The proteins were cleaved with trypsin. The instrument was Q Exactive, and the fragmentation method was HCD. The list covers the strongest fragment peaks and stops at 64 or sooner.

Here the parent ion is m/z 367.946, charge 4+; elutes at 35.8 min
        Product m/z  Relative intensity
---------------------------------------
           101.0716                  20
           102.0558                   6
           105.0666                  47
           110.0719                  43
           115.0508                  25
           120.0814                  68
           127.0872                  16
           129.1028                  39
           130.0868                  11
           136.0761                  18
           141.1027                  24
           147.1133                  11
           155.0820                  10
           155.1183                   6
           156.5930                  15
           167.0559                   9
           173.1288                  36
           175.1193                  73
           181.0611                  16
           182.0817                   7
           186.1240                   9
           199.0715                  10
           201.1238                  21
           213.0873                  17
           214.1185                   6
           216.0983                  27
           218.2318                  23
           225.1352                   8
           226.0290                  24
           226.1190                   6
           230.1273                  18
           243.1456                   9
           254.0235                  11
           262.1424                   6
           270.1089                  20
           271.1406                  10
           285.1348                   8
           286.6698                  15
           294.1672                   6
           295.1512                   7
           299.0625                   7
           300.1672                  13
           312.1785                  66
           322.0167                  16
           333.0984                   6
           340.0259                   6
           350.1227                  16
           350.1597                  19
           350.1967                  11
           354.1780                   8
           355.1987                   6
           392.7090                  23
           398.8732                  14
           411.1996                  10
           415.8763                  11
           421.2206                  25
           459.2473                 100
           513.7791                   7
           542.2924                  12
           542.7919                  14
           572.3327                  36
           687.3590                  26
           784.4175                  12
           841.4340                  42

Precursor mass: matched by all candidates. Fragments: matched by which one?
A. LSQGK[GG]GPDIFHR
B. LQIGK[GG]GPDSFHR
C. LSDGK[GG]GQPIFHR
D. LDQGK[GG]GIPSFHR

Candidate A. Matched b and y fragment ions: 15 for A, 5 for B, 8 for C and 5 for D.

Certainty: confident
Fragment ions: 101.0716 -> Imm-Q, 110.0719 -> Imm-H, 120.0814 -> Imm-F, 127.0872 -> internal GP-CO, 155.0820 -> internal GP, 156.5930 -> y2²⁺, 173.1288 -> a2, 175.1193 -> y1, 201.1238 -> b2, 213.0873 -> internal PD, 216.0983 -> internal SQ, 230.1273 -> y3²⁺, 262.1424 -> y6³⁺, 270.1089 -> internal GPD, 285.1348 -> internal FH, 286.6698 -> y4²⁺, 294.1672 -> y2-H2O, 295.1512 -> y2-NH3, 300.1672 -> internal GK[GG], 312.1785 -> y2, 392.7090 -> y6²⁺, 421.2206 -> y7²⁺, 459.2473 -> y3, 542.2924 -> y8²⁺, 542.7919 -> y8²⁺ 13C, 572.3327 -> y4, 687.3590 -> y5, 784.4175 -> y6, 841.4340 -> y7